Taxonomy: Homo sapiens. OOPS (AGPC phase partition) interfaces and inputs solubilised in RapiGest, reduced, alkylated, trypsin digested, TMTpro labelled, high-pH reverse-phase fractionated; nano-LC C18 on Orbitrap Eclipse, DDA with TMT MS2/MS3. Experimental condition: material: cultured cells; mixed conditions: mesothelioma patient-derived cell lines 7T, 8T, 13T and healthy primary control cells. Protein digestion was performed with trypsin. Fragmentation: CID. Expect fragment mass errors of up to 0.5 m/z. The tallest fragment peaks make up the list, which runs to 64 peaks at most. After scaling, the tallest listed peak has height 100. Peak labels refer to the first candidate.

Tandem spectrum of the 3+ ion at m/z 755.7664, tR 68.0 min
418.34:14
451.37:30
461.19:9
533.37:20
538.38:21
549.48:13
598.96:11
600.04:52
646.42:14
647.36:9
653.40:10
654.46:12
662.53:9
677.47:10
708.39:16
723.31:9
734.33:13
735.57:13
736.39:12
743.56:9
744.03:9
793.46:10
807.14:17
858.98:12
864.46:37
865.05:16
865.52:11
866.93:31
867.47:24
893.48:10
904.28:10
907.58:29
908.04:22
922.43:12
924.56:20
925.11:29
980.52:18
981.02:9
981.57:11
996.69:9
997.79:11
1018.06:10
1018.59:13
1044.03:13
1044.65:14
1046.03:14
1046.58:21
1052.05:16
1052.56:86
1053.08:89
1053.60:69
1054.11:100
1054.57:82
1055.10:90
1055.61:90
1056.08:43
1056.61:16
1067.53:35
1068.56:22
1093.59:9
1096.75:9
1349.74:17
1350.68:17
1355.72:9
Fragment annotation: b1 = 418.34 | y1 = 451.37 | b2 = 533.37 | y2 = 538.38 | y5++ = 600.04 | y3 = 653.40 | b9++ = 807.14 | b10++ = 864.46 | y10++ = 866.93 | b11++ = 908.04 | y11++ = 924.56 | b7 = 1067.53 | b7 M+1 = 1068.56
Match: [TMTpro]-IN[Deamidated]NFSADIK[TMTpro]DSK[TMTpro]
Confidence in the match: fairly high
Not ruled out: [TMTpro]-INN[Deamidated]FSADIK[TMTpro]DSK[TMTpro], very low
The fragments leave the site open.
PTMs: a TMTpro tag on the N-terminus, deamidation on N2, a TMTpro tag on K9 and a TMTpro tag on K12
Precursor mass error: -2.7 ppm
Matched intensity: 21%
Cleavages seen: 6 of 11
Source protein: Plastin-3 (PLS3, P13797)
Location: 289-300
Protein's organism: Homo sapiens